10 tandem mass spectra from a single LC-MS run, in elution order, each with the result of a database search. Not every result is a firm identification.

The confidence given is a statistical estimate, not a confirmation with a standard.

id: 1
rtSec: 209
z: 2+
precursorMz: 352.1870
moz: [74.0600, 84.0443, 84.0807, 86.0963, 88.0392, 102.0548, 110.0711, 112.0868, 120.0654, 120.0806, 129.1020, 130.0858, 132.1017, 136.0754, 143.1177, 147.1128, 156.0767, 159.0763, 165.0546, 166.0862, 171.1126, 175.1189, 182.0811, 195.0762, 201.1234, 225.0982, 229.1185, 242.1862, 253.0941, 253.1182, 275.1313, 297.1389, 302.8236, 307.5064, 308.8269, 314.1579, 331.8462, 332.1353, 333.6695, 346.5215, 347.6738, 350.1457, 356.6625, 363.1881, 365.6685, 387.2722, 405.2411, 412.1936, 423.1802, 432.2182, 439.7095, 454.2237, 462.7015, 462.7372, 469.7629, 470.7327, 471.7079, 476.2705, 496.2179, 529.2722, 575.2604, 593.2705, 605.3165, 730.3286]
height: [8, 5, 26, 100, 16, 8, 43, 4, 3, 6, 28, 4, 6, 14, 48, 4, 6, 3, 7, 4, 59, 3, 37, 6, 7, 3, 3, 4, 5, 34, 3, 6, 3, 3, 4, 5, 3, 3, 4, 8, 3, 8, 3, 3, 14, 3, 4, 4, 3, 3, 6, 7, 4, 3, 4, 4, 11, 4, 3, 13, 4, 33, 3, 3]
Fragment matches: none
Likeliest peptide: no reliable match
Measured neutral mass: 702.359 Da

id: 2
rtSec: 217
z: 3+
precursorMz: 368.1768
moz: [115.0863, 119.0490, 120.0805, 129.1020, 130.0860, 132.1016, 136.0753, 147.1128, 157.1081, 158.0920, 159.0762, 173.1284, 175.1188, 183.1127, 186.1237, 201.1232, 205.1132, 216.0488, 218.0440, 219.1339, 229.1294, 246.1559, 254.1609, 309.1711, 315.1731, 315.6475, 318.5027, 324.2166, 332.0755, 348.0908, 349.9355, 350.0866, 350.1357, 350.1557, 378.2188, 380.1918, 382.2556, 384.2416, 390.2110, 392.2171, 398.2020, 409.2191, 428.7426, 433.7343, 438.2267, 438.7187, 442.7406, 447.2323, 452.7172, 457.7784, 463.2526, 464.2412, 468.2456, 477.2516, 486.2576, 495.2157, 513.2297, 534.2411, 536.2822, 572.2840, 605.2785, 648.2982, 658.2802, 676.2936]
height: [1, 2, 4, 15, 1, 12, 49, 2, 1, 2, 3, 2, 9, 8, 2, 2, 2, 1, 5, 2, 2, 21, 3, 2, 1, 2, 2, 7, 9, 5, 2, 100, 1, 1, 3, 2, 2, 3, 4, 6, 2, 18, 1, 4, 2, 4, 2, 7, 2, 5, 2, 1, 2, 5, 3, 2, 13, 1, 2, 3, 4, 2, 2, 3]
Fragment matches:
| m/z | ion |
|---|---|
| 175.1188 | y1+ |
| 246.1559 | y2+ |
| 409.2191 | y3+ |
| 205.1132 | y3++ |
| 572.2840 | y4+ |
| 157.1081 | y1-H2O+ |
| 158.0920 | y1-NH3+ |
| 229.1294 | y2-NH3+ |
| 398.2020 | b4-H2O+ |
| 513.2297 | b5-H2O+ |
| 676.2936 | b6-H2O+ |
| 159.0762 | a2+ |
| 136.0753 | imm Y |
Likeliest peptide: EGKTDYYAR
Probability correct: 0.90
Elemental formula: C48H71N13O17; Precursor error: -0.5 ppm; Cleavages seen: 4 of 8; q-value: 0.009; Source protein: Large ribosomal subunit protein uL18 (RPL5, P46777); Measured neutral mass: 1101.509 Da

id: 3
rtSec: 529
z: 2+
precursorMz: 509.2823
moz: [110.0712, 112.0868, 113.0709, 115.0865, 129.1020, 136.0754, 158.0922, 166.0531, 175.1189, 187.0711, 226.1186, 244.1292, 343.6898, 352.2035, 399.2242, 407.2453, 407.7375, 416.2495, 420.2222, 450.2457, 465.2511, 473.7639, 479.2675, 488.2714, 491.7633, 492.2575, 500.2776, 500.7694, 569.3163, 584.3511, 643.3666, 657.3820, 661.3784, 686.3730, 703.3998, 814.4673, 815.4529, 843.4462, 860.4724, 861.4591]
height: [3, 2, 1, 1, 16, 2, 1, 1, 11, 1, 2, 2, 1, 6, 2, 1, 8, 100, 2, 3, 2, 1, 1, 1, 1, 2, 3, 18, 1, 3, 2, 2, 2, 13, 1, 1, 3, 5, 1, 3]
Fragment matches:
| m/z | ion |
|---|---|
| 175.1189 | y1+ |
| 450.2457 | y4+ |
| 703.3998 | y6+ |
| 352.2035 | y6++ |
| 416.2495 | y7++ |
| 473.7639 | y8++ |
| 187.0711 | b2+ |
| 843.4462 | b8+ |
| 158.0922 | y1-NH3+ |
| 686.3730 | y6-NH3+ |
| 343.6898 | y6-NH3++ |
| 814.4673 | y7-NH3+ |
| 407.7375 | y7-NH3++ |
| 465.2511 | y8-NH3++ |
| 815.4529 | a8+ |
| 500.2776 | precursor-H2O++ |
| 500.7694 | precursor-NH3++ |
| 244.1292 | int. DK |
| 112.0868 | imm R-NH3 |
Likeliest peptide: ADKPRGFAR
Probability correct: 0.95
Elemental formula: C44H72N16O12; Precursor error: -1.5 ppm; Cleavages seen: 5 of 8; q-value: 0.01; Source protein: Chromobox protein homolog 3 (CBX3, Q13185); Measured neutral mass: 1016.550 Da

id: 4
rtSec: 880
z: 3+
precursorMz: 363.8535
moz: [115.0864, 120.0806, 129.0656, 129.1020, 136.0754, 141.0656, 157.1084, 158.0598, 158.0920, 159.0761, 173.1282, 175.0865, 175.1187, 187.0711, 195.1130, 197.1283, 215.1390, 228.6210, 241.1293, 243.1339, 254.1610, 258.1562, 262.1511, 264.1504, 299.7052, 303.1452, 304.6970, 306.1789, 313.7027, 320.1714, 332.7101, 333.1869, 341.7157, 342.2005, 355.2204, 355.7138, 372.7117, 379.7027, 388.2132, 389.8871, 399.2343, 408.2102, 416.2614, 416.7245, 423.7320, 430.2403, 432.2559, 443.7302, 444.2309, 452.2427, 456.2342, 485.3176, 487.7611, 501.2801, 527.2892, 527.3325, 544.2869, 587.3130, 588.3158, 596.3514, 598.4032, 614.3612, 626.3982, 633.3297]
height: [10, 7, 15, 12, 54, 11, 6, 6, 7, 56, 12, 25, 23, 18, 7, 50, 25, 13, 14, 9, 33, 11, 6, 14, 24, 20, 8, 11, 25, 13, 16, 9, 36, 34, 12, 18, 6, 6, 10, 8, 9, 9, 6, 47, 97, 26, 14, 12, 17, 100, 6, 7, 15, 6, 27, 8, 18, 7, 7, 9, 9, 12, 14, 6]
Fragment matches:
| m/z | ion |
|---|---|
| 175.1187 | y1+ |
| 388.2132 | y6++ |
| 416.7245 | y7++ |
| 452.2427 | y8++ |
| 487.7611 | y9++ |
| 187.0711 | b2+ |
| 157.1084 | y1-H2O+ |
| 158.0920 | y1-NH3+ |
| 379.7027 | y6-NH3++ |
| 408.2102 | y7-NH3++ |
| 443.7302 | y8-NH3++ |
| 159.0761 | a2+ |
| 120.0806 | imm F |
Likeliest peptide: DAAGPREAFR
Probability correct: 0.95
Elemental formula: C46H72N16O15; Precursor error: +2.2 ppm; Cleavages seen: 5 of 9; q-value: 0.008; Source protein: SCAN domain-containing protein 1 (SCAND1, P57086); Measured neutral mass: 1088.539 Da

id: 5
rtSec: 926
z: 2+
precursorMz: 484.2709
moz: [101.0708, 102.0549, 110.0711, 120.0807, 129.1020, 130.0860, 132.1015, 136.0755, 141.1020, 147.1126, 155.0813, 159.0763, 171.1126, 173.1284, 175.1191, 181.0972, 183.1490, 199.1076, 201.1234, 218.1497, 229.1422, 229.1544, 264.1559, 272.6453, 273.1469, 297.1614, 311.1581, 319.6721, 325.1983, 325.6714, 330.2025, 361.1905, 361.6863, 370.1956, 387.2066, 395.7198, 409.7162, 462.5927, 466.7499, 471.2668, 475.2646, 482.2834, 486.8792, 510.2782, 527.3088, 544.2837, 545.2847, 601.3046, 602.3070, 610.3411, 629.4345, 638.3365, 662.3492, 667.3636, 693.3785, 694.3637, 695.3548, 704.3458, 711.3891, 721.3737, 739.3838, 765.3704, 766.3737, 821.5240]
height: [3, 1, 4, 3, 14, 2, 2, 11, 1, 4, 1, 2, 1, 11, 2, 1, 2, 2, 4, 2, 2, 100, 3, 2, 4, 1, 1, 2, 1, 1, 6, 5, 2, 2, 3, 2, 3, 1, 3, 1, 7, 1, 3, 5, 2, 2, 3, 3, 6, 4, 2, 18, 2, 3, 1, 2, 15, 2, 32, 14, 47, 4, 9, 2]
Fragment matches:
| m/z | ion |
|---|---|
| 132.1015 | y1+ |
| 229.1544 | y2+ |
| 330.2025 | y3+ |
| 325.1983 | b3+ |
| 510.2782 | b6+ |
| 638.3365 | b7+ |
| 319.6721 | b7++ |
| 739.3838 | b8+ |
| 370.1956 | b8++ |
| 311.1581 | b7-NH3++ |
| 721.3737 | b8-H2O+ |
| 361.1905 | b8-H2O++ |
| 361.6863 | b8-NH3++ |
| 409.7162 | b9-H2O++ |
| 141.1020 | a2+ |
| 482.2834 | a6+ |
| 610.3411 | a7+ |
| 711.3891 | a8+ |
| 475.2646 | precursor-H2O++ |
| 171.1126 | int. TP-CO |
| 181.0972 | int. TP-H2O |
| 199.1076 | int. TP |
| 101.0708 | imm Q |
Likeliest peptide: APRGGAQTPL
Probability correct: 0.85
Elemental formula: C41H70N14O13; Precursor error: +2.7 ppm; Cleavages seen: 5 of 9; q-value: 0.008; Source protein: Dehydrogenase/reductase SDR family member 13 (DHRS13, Q6UX07); Measured neutral mass: 966.527 Da

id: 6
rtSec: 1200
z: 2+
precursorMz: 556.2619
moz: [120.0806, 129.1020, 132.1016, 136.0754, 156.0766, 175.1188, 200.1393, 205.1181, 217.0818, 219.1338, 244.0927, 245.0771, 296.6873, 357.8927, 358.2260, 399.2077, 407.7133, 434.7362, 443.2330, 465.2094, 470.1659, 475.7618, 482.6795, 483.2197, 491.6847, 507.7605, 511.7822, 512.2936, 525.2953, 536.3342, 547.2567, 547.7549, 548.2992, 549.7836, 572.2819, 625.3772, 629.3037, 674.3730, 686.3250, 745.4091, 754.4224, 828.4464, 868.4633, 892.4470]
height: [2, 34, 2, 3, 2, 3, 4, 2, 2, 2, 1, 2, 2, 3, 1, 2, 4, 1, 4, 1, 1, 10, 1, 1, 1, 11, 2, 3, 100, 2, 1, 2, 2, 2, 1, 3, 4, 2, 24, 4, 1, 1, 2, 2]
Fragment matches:
| m/z | ion |
|---|---|
| 175.1188 | y1+ |
| 572.2819 | y4+ |
| 629.3037 | y5+ |
| 686.3250 | y6+ |
| 407.7133 | y7++ |
| 443.2330 | y8++ |
| 483.2197 | b5+ |
| 465.2094 | b5-H2O+ |
| 547.2567 | precursor-H2O++ |
| 120.0806 | imm F |
| 136.0754 | imm Y |
Likeliest peptide: [Gln->pyro-Glu]-QDAKGGSFYR
Probability correct: 0.98
Elemental formula: C49H70N14O16; Precursor error: -0.2 ppm; Cleavages seen: 6 of 9; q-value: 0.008; Source protein: E3 ubiquitin-protein ligase MIB1 (MIB1, Q86YT6); Measured neutral mass: 1110.509 Da

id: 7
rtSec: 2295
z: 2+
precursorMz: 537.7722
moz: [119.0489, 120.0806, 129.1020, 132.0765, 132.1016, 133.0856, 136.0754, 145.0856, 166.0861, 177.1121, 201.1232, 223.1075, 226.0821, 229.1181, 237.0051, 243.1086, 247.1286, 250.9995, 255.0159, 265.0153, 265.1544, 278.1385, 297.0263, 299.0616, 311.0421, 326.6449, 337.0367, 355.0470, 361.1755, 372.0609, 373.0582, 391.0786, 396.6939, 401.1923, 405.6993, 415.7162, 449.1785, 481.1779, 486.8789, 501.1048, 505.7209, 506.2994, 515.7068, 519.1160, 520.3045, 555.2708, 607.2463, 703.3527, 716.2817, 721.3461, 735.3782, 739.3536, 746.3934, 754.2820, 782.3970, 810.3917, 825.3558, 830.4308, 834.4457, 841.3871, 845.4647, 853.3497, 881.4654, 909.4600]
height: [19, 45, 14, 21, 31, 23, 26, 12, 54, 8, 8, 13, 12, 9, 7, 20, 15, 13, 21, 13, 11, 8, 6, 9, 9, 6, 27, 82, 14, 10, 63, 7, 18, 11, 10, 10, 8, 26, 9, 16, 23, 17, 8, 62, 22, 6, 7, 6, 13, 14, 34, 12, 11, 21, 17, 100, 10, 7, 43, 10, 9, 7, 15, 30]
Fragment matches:
| m/z | ion |
|---|---|
| 166.0861 | y1+ |
| 265.1544 | y2+ |
| 401.1923 | b3+ |
| 555.2708 | b5+ |
| 278.1385 | b5++ |
| 739.3536 | b7+ |
| 810.3917 | b8+ |
| 405.6993 | b8++ |
| 909.4600 | b9+ |
| 721.3461 | b7-H2O+ |
| 361.1755 | b7-H2O++ |
| 746.3934 | b8-CH4SO+ |
| 396.6939 | b8-H2O++ |
| 845.4647 | b9-CH4SO+ |
| 782.3970 | a8+ |
| 881.4654 | a9+ |
| 120.0806 | imm F |
Likeliest peptide: RPM[Oxidation]PGPSAVF
Probability correct: 0.85
Elemental formula: C48H75N13O13S; Precursor error: -2.7 ppm; Cleavages seen: 5 of 9; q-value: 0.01; Source protein: Phospholipid-transporting ATPase VD (ATP10D, Q9P241); Measured neutral mass: 1073.530 Da

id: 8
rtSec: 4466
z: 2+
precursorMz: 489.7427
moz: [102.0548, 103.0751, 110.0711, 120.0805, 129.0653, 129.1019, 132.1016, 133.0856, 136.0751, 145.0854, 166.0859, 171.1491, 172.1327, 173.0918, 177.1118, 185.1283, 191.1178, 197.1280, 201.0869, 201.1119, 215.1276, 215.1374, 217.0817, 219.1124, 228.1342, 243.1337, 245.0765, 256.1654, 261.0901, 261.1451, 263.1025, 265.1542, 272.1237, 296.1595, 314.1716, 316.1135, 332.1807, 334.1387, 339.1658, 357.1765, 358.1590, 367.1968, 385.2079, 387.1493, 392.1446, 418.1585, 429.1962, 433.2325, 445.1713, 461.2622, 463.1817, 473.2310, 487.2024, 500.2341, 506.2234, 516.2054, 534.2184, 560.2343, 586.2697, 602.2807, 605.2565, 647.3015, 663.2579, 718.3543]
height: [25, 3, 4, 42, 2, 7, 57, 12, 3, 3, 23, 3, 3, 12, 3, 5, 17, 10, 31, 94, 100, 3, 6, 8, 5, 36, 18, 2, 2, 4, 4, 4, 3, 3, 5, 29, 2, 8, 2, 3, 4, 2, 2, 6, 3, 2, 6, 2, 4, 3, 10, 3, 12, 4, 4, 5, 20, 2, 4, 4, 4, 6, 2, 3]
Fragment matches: none
Likeliest peptide: unassigned
Measured neutral mass: 977.471 Da

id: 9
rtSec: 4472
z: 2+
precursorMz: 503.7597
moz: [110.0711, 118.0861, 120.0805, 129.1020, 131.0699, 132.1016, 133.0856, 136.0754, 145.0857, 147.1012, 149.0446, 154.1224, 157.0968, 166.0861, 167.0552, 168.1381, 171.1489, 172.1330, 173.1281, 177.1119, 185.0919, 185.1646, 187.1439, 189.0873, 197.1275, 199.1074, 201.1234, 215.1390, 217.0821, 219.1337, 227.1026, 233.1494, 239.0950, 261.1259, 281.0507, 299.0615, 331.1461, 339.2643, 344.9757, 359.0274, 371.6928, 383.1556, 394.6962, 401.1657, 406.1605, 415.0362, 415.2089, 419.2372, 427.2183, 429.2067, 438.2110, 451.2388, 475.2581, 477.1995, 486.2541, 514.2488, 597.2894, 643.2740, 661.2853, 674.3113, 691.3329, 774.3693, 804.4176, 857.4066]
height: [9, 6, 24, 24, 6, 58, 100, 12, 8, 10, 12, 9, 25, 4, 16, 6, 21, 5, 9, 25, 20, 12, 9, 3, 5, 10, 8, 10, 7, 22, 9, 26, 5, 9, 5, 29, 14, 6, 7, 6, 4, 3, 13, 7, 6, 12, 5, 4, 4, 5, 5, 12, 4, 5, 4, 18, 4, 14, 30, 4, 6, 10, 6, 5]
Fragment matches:
| m/z | ion |
|---|---|
| 132.1016 | y1+ |
| 233.1494 | y2+ |
| 185.0919 | b2+ |
| 401.1657 | b4+ |
| 514.2488 | b5+ |
| 661.2853 | b6+ |
| 774.3693 | b7+ |
| 215.1390 | y2-H2O+ |
| 475.2581 | y4-H2O+ |
| 804.4176 | y7-H2O+ |
| 383.1556 | b4-H2O+ |
| 597.2894 | b6-CH4SO+ |
| 643.2740 | b6-H2O+ |
| 857.4066 | b8-H2O+ |
| 157.0968 | a2+ |
| 486.2541 | a5+ |
| 427.2183 | int. PSEL |
| 477.1995 | int. SELM[Oxidation] |
Likeliest peptide: SPSELM[Oxidation]LTL
Probability correct: 0.98
Elemental formula: C43H75N9O16S; Precursor error: -0.4 ppm; Cleavages seen: 6 of 8; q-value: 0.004; Source protein: E1A-binding protein p400 (EP400, Q96L91); Measured neutral mass: 1005.505 Da

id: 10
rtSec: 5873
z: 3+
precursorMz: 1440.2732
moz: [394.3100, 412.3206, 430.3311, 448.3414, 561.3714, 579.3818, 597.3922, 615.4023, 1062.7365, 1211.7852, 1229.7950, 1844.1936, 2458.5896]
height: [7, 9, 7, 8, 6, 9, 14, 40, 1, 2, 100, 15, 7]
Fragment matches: none
Likeliest peptide: unassigned
Measured neutral mass: 4317.798 Da

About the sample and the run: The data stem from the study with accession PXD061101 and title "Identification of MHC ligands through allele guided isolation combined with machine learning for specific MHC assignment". Organism: Homo sapiens. The study tests how the acetonitrile concentration used to elute MHC class I ligands from C18 cartridges changes which ligands are recovered, including modified peptides and allele-specific ligands. Immunoprecipitated MHC eluates from one cell line lysate were split and eluted with 5%, 20%, 35%, 50% acetonitrile or a sequential mix. The data also support a new MHC class I ligand prediction algorithm. Recorded for this sample: strain: LP-1; material: cell line MHC class I immunopeptides; extract: sequential acetonitrile elution (mix). These peptides were analyzed without prior protease digestion. Setup: Q Exactive, HCD.